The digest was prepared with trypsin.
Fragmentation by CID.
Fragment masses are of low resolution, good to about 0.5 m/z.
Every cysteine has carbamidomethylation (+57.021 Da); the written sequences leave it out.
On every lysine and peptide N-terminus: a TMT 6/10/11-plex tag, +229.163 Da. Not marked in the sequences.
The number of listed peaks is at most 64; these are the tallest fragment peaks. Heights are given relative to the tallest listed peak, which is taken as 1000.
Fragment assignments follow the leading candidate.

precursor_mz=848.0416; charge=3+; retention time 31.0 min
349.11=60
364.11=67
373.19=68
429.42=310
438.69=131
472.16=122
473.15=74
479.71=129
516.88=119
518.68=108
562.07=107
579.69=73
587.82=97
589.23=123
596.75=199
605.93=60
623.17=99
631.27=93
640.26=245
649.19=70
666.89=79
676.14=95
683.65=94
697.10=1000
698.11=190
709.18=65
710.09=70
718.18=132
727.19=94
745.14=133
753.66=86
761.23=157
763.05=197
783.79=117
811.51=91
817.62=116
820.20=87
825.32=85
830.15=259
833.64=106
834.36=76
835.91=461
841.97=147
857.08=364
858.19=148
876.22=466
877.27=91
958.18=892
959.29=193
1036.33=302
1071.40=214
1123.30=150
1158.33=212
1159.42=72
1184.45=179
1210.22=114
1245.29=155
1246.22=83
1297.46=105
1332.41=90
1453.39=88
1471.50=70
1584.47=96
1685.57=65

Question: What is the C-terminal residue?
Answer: Arginine, R.

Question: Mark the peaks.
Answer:
472.16 → y3
697.10 → y5
349.11 → y5^2
857.08 → y6
958.18 → y7
479.71 → y7^2
1071.40 → y8
1158.33 → y9
579.69 → y9^2
1245.29 → y10
623.17 → y10^2
1332.41 → y11
666.89 → y11^2
710.09 → y12^2
753.66 → y13^2
833.64 → y14^2
589.23 → b4
676.14 → b5
763.05 → b6
876.22 → b7
1036.33 → b8
518.68 → b8^2
1123.30 → b9
1210.22 → b10
605.93 → b10^2
1297.46 → b11
649.19 → b11^2
1471.50 → b13
1584.47 → b14
1685.57 → b15
1184.45 → b20^2
596.75 → b10-H2O^2
640.26 → b11-H2O^2
683.65 → b12-H2O^2
1453.39 → b13-H2O
727.19 → b13-H2O^2
783.79 → b14-H2O^2
438.69 → b7^2 or y11-H2O^3
841.97 → p-H2O^3
698.11 → y5 isotope
877.27 → b7 isotope
959.29 → y7 isotope
1159.42 → y9 isotope
1246.22 → y10 isotope

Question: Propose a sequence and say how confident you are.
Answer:
- GAACSSLCSSSSSITCPQCHR (0.99)

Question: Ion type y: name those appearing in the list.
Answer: y3, y5, y6, y7, y8, y9, y10, y11, y12, y13 and y14.

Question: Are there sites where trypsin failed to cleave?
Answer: It has none.

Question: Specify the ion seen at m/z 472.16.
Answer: The signal at m/z 472.16 corresponds to y3, namely the last 3 residues (CHR), charge 1+.

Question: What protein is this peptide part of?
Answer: Tripartite motif-containing protein 67 (Trim67, Q505D9), residues 139 to 159.